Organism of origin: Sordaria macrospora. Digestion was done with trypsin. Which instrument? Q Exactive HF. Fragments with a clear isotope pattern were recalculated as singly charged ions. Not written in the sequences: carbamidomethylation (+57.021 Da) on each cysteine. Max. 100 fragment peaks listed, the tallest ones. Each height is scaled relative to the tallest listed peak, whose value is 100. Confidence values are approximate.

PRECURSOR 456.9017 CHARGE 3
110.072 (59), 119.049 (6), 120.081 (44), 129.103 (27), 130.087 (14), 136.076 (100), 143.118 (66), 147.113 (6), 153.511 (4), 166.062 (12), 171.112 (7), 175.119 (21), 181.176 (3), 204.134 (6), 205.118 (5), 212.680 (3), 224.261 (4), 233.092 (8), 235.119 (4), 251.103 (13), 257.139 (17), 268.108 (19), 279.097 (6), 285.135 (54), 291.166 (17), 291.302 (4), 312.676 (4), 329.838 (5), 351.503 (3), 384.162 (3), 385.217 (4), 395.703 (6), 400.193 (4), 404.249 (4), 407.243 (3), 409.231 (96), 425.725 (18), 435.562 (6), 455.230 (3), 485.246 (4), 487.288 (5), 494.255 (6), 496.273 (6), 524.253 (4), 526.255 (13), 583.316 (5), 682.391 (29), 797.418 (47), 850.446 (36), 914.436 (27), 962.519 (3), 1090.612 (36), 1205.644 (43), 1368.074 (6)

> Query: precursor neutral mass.
(m/z − 1.00728) × 3 = 1367.683 Da.

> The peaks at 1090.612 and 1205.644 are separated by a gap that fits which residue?
Delta = 115.032; match: aspartate (D) (residue mass 115.027).

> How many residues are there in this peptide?
Peptide length = 11 residues.

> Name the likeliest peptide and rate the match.
YDVTRPIDPHR - 0.90

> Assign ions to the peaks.
y1 175.12 | y3 409.23 | y3 2+ 205.12 | y4 524.25 | y8 2+ 496.27 | y9 1090.61 | y10 1205.64 | b2 279.10 | a2 251.10 | internal-PH 235.12 | H immonium 110.07 | Y immonium 136.08

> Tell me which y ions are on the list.
y1, y3, y4, y8, y9 and y10.

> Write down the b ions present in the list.
b2.

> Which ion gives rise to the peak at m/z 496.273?
At m/z 496.273 the ion is y8 2+, which denotes the last 8 residues (TRPIDPHR), charge 2+.

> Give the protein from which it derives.
Trehalase (SMACR_04377, A0A8S8ZK28), residues 667 to 677.